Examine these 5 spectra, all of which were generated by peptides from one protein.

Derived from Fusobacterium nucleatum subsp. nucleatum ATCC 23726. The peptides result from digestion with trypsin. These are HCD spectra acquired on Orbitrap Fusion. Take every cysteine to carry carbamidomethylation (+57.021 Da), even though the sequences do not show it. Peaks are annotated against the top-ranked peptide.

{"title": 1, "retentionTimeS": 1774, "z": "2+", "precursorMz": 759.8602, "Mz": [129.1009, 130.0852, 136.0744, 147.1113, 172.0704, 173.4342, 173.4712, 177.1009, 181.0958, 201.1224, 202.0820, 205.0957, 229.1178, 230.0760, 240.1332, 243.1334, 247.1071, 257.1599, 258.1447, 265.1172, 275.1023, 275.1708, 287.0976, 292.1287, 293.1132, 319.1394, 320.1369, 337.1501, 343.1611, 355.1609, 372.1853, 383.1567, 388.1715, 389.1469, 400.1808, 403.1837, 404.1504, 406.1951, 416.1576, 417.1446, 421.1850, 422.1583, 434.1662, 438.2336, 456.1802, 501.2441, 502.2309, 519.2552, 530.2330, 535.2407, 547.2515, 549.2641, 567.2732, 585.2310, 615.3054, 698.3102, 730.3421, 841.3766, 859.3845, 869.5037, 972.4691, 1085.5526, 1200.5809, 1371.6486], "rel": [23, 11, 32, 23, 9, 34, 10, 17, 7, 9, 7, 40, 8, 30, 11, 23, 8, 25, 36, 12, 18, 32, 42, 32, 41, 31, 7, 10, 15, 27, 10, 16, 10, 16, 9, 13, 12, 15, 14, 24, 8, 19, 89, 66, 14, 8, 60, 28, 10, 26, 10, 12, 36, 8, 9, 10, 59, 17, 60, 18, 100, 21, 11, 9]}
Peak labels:
y1 +K: 147.11
y2 +Q: 275.17
y3 +Y: 438.23
y4 +E: 567.27
y5 +Y: 730.34
y6 +E: 859.38
y7 +L: 972.47
y8 +I: 1085.55
y9 +D: 1200.58
y11 +GN: 1371.65
b2 +FG: 205.10
b3 +N: 319.14
b4 +D: 434.17
b5 +I: 547.25
y1-H2O: 129.10
y1-NH3: 130.09
y2-H2O: 257.16
y2-NH3: 258.14
y4-H2O: 549.26
y6-H2O: 841.38
y6-H2O++: 421.19
b4-H2O: 416.16
b4-NH3: 417.14
a2: 177.10
a5: 519.26
GN internal: 172.07
DI-CO internal: 201.12
ND-CO internal: 202.08
DI internal: 229.12
ND internal: 230.08
LE internal: 243.13
EY-CO internal: 265.12
EY-H2O internal: 275.10
GND internal: 287.10
YQ internal: 292.13
EY internal: 293.11
NDI internal: 343.16
GNDI internal: 400.18
LEY internal: 406.20
EYE internal: 422.16
LEYE internal: 535.24
immonium Y: 136.07
Peptide candidates:
#1 FGNDILEYEYQK 99%

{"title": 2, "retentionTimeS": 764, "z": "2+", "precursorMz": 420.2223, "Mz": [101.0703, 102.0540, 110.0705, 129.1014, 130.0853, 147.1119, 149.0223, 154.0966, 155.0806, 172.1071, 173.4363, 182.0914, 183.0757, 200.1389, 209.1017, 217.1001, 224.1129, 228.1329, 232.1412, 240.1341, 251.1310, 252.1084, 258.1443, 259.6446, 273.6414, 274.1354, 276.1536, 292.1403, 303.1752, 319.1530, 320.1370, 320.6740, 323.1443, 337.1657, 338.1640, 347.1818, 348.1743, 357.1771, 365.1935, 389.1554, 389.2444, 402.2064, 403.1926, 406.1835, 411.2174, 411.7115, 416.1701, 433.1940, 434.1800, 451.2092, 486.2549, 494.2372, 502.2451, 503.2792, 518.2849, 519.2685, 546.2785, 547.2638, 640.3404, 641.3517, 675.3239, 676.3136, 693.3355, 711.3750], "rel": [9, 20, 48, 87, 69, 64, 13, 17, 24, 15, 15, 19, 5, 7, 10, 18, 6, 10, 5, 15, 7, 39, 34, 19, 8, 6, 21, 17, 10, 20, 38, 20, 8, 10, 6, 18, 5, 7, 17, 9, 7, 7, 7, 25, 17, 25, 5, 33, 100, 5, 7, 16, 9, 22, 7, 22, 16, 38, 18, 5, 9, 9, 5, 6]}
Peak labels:
y1 +K: 147.11
y2 +E: 276.15
y3 +L: 389.24
y4 +N: 503.28
y5 +H: 640.34
y5++: 320.67
y6 +A: 711.38
b3 +QAH: 337.17
b4 +N: 451.21
b6 +LE: 693.34
y1-H2O: 129.10
y1-NH3: 130.09
y2-H2O: 258.14
y4-NH3: 486.25
y6-H2O++: 347.18
b2-H2O: 182.09
b2-NH3: 183.08
b3-H2O: 319.15
b3-NH3: 320.14
b4-H2O: 433.19
b4-NH3: 434.18
b4-H2O++: 217.10
b5-H2O: 546.28
b5-NH3: 547.26
b5-H2O++: 273.64
b5-NH3++: 274.14
b6-H2O: 675.32
b6-NH3: 676.31
b6-H2O++: 338.16
a1: 101.07
a2: 172.11
parent-H2O++: 411.22
parent-NH3++: 411.71
NL-CO internal: 200.14
AH internal: 209.10
HN-CO internal: 224.11
NL internal: 228.13
HN internal: 252.11
AHN internal: 323.14
NLE internal: 357.18
HNL internal: 365.19
HNLE internal: 494.24
immonium E: 102.05
immonium H: 110.07
Peptide candidates:
#1 QAHNLEK 99%

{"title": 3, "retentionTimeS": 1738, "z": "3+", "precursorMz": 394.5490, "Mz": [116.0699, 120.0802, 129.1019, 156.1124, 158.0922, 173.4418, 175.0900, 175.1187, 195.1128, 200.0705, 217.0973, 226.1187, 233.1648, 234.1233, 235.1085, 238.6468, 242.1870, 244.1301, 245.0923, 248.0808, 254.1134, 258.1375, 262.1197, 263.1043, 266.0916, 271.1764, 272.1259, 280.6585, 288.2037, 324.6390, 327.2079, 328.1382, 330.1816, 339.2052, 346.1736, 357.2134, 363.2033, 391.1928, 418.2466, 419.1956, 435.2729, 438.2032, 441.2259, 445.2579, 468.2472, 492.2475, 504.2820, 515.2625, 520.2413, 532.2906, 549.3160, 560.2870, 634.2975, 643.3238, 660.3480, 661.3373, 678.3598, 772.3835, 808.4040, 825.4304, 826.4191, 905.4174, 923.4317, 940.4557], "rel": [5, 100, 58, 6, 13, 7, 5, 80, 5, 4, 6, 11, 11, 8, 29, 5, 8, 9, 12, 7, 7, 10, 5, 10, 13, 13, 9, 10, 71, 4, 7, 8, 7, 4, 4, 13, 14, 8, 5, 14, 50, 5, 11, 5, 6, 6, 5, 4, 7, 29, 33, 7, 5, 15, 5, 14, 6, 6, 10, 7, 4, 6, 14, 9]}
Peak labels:
y1 +R: 175.12
y2 +L: 288.20
y3 +F: 435.27
y4 +N: 549.32
y5 +E: 678.36
y6 +F: 825.43
y7 +D: 940.46
b2 +LK: 242.19
b3 +D: 357.21
b4 +F: 504.28
y1-NH3: 158.09
y2-NH3: 271.18
y3-NH3: 418.25
y4-NH3: 532.29
y5-H2O: 660.35
y5-NH3: 661.34
y6-NH3: 808.40
y7-NH3: 923.43
b3-H2O: 339.21
b4-NH3++: 244.13
NF-CO internal: 234.12
DF-CO internal: 235.11
NF internal: 262.12
DF internal: 263.10
KDFE internal: 520.24
immonium F: 120.08
Peptide candidates:
#1 LKDFENFLR 99%

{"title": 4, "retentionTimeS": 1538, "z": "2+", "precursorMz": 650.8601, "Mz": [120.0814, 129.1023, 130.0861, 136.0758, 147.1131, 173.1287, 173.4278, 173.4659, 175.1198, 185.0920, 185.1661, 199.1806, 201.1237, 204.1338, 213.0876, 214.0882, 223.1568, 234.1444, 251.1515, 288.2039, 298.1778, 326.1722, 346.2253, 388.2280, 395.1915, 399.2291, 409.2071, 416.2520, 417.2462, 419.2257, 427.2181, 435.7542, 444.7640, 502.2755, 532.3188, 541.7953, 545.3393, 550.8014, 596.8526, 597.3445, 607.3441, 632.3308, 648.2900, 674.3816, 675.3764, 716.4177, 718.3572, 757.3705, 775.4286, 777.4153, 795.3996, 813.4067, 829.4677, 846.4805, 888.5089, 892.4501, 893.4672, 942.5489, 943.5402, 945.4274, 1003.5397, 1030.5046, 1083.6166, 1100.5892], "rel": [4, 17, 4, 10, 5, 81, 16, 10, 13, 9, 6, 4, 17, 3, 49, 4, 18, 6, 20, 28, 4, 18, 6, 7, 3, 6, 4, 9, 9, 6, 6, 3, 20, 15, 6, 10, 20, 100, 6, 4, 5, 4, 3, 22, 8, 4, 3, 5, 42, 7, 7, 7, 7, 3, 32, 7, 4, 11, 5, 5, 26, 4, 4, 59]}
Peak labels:
y1 +R: 175.12
y2 +L: 288.20
y3 +E: 417.25
y4 +K: 545.34
y5 +E: 674.38
y6 +T: 775.43
y7 +L: 888.51
y7++: 444.76
y8 +D: 1003.54
y8++: 502.28
y9 +P: 1100.59
y9++: 550.80
y10++ +L: 607.34
b2 +SL: 201.12
b3 +P: 298.18
y3-H2O: 399.23
y7-H2O++: 435.75
y9-H2O++: 541.80
b4-H2O: 395.19
a2: 173.13
PD-CO internal: 185.09
PD internal: 213.09
LPD internal: 326.17
PDLT internal: 427.22
Peptide candidates:
#1 SLPDLTEKELR 99%

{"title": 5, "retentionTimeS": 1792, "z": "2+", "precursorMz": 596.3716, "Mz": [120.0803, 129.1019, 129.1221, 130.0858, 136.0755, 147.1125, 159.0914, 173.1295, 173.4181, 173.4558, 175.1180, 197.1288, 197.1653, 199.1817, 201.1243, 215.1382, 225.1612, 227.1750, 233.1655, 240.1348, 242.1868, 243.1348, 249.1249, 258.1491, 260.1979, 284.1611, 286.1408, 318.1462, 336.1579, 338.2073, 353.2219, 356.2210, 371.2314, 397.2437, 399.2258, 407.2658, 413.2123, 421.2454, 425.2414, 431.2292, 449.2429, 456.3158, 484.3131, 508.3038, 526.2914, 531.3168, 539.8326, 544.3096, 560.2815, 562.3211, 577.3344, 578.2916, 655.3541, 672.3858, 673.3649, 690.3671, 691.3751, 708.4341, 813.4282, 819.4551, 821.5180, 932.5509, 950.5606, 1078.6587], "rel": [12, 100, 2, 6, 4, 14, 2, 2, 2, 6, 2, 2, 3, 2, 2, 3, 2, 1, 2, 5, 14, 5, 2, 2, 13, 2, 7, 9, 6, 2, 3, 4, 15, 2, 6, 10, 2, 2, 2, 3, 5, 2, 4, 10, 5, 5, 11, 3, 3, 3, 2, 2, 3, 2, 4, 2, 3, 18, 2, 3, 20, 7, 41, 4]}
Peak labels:
y1 +K: 147.11
y2 +L: 260.20
y3 +F: 407.27
y6 +IST: 708.43
y7 +I: 821.52
y8 +E: 950.56
y9 +K: 1078.66
y9++: 539.83
b2 +IK: 242.19
b3 +E: 371.23
b4 +I: 484.31
b8: 932.55
y1-H2O: 129.10
y1-NH3: 130.09
y5-H2O: 577.33
y9-NH3++: 531.32
b2-NH3: 225.16
b3-H2O: 353.22
IS-CO internal: 173.13
II-CO internal: 199.18
IS internal: 201.12
EI-CO internal: 215.14
II internal: 227.18
EI internal: 243.13
TF internal: 249.12
STF-H2O internal: 318.15
STF internal: 336.16
EII-H2O internal: 338.21
EII internal: 356.22
ISTF internal: 449.24
immonium F: 120.08
Peptide candidates:
#1 IKEIISTFLK 99%

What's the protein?
Putative phage tail component domain protein (HMPREF0397_1336, D5RDQ1).

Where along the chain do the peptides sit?
FGNDILEYEYQK (97-108), IKEIISTFLK (176-185), LKDFENFLR (221-229), SLPDLTEKELR (344-354), QAHNLEK (355-361).

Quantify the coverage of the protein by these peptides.
In residues: 49 of 370, or 13%.